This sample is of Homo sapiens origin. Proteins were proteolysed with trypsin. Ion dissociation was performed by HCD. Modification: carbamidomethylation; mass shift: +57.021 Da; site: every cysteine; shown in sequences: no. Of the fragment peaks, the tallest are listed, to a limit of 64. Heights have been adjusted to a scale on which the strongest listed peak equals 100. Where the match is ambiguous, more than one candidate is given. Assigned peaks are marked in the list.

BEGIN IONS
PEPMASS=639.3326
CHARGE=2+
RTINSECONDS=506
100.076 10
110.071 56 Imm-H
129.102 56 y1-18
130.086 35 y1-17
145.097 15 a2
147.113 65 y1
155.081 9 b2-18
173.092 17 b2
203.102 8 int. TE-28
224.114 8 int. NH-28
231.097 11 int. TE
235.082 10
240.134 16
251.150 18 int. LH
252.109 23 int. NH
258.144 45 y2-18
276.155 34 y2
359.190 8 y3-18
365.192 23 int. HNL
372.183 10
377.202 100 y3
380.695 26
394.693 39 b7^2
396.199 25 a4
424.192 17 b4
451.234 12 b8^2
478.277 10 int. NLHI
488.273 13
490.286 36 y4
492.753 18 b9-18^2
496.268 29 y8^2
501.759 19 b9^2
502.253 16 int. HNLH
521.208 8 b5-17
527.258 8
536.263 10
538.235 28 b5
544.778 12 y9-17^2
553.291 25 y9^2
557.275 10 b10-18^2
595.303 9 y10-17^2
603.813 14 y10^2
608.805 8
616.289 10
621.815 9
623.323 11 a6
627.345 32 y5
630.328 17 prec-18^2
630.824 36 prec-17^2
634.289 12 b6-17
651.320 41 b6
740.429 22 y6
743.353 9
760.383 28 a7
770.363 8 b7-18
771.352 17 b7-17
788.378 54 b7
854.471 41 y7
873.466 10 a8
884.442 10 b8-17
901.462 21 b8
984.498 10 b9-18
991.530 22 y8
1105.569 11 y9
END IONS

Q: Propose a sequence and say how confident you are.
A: ATNHNLHITEK
Certainty: confident, 99%

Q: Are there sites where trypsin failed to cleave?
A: No.

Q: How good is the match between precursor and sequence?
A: -1.4 ppm, based on a calculated m/z of 639.3335.

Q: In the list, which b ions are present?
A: b2, b4, b5, b6, b7, b8 and b9.

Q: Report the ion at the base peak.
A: The peak at m/z 377.202 belongs to y3, i.e. the last 3 residues (TEK), charge 1+.